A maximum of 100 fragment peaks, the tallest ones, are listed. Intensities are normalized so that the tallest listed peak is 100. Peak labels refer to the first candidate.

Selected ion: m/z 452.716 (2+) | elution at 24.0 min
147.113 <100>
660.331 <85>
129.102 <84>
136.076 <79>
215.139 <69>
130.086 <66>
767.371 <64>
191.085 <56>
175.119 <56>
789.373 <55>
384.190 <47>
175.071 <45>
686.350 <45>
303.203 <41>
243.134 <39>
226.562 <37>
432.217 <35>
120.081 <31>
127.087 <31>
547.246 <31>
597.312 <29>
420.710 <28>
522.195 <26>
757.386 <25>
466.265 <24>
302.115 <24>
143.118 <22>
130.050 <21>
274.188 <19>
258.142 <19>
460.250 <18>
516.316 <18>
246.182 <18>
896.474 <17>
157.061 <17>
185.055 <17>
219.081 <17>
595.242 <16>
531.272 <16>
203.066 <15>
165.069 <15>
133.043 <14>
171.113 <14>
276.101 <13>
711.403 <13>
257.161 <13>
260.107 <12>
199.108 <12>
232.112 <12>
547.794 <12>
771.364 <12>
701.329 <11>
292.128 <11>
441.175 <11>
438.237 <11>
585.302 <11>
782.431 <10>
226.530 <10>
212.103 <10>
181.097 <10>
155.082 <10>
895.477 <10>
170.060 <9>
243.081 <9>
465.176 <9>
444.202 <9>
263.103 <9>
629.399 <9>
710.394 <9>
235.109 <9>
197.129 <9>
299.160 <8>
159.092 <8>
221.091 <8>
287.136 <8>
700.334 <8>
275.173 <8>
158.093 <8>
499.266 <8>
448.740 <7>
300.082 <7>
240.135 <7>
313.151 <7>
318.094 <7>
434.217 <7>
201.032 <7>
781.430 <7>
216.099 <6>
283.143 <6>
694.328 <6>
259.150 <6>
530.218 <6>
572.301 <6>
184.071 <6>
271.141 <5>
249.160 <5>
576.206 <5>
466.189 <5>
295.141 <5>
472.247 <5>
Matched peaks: 147.11 is y1; 246.18 is y2; 303.20 is y3; 466.27 is y4; 686.35 is y6; 757.39 is y7; 219.08 is b2; 276.10 is b3; 129.10 is y1-H2O; 130.09 is y1-NH3; 155.08 is b2-CH4SO; 212.10 is b3-CH4SO; 191.09 is a2; 444.20 is parent-NH3 2+; 292.13 is AGY internal; 441.18 is GYYG internal; 136.08 is imm(Y)
Best candidate: M[Oxidation]AGYYGVK
ID confidence: 0.99
Mods: oxidation on M1
Calculated monoisotopic mass: 903.4160 Da
Share of listed intensity explained: 30%
Bond coverage: 7 of 7
Observed mass: 903.417 Da

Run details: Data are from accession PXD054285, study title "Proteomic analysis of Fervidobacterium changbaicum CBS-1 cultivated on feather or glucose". This sample is of Fervidobacterium changbaicum origin. Sample conditions: strain: CBS-1; genome: CP026721. The peptides result from digestion with trypsin. The measurements were made on Orbitrap Exploris 480.